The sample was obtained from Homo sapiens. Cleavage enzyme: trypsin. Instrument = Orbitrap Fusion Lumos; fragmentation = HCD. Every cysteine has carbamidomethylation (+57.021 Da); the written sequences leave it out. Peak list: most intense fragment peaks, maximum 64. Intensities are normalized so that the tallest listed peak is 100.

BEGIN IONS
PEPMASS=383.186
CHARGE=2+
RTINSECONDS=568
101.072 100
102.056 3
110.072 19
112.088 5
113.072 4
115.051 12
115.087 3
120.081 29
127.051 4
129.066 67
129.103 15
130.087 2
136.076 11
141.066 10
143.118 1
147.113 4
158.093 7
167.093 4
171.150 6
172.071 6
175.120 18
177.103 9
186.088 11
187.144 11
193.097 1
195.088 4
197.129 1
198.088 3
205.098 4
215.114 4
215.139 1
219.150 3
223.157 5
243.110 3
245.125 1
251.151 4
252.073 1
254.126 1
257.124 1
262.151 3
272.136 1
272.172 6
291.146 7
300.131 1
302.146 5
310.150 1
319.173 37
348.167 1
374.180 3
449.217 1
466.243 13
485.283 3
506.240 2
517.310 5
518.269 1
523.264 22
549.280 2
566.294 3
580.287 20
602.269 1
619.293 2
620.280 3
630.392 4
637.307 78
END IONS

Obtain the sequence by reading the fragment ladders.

The precursor at m/z 383.186 with charge 2+ has a neutral mass of 764.357 Da.

y ions in order from the C-terminus, measured from water plus a proton (19.018):
y1 175.120: +156.102 = R
y2 262.151: +87.031 = S
y3 319.173: +57.022 = G
y4 466.243: +147.070 = F
y5 523.264: +57.021 = G
y6 580.287: +57.023 = G
y7 637.307: +57.020 = G
Spacing between the final y ion and MH+: 128.06 = a gap (could be Q, or A + G, in either order)

The b series goes from the N-terminus, and its starting value is a proton (1.007):
b ion 129.066: +128.059 = a gap (could be Q, or A + G, in either order)
b ion 186.088: +57.022 = G
b ion 243.110: +57.022 = G
b ion 300.131: +57.021 = G

Sequence with mass gaps: (128.059 Da)GGGFGSR.

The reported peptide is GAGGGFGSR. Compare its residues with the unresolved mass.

GA accounts for the 128.059 gap (calc. 128.059).
Total: 764.357 Da calculated, 764.357 Da from the precursor.

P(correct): 99%
Fragment assignments: a2 = 101.072 | y7 = 637.307 | b2 = 129.066 | y3 = 319.173 | imm F = 120.081 | y5 = 523.264 | y6 = 580.287 | y1 = 175.120 | y4 = 466.243 | int(GG) = 115.051 | b3 = 186.088 | int(GF-CO) = 177.103 | a3 = 158.093 | int(GGG) = 172.071 | y3-NH3 = 302.146 | imm R-NH3 = 112.088 | int(GF) = 205.098 | a4 = 215.114 | y7-NH3 = 620.280 | parent-H2O++ = 374.180 | y2 = 262.151 | b4 = 243.110 | y5-NH3 = 506.240 | y7-H2O = 619.293 | a5 = 272.136 | y2-NH3 = 245.125 | y7-H2O++ = 310.150 | y4-NH3 = 449.217 | b5 = 300.131